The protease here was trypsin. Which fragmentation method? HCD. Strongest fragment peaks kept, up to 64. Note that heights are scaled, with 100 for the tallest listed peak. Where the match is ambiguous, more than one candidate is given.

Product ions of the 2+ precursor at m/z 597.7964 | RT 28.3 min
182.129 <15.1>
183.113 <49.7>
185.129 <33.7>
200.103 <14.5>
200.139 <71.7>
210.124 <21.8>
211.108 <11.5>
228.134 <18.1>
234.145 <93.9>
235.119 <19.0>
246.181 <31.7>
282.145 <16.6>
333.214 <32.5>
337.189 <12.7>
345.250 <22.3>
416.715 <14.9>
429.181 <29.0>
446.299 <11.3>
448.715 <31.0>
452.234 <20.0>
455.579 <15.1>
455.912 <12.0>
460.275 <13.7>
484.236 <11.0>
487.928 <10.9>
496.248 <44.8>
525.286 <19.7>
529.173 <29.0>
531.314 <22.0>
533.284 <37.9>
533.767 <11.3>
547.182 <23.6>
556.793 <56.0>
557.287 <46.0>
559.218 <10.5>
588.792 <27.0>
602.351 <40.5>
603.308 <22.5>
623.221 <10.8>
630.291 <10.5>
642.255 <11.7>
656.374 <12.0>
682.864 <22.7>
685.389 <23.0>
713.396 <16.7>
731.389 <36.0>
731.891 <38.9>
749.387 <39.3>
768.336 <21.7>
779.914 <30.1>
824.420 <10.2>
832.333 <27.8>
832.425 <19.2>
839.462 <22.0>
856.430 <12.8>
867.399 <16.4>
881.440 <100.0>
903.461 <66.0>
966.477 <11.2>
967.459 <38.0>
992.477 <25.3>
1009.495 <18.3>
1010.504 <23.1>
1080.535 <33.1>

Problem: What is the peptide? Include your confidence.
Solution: QVAM[Oxidation]M[Oxidation]AADVVK
Match probability: 99%

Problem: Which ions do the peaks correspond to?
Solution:
m/z 246.181: y2
m/z 345.250: y3
m/z 460.275: y4
m/z 531.314: y5
m/z 602.351: y6
m/z 749.387: y7
m/z 448.715: y8++
m/z 967.459: y9
m/z 484.236: y9++
m/z 533.767: y10++
m/z 228.134: b2
m/z 685.389: y7-CH4SO
m/z 832.425: y8-CH4SO
m/z 416.715: y8-CH4SO++
m/z 903.461: y9-CH4SO
m/z 452.234: y9-CH4SO++
m/z 210.124: b2-H2O
m/z 211.108: b2-NH3
m/z 282.145: b3-NH3
m/z 429.181: b4-NH3
m/z 832.333: b8-H2O
m/z 200.139: a2
m/z 588.792: p-H2O++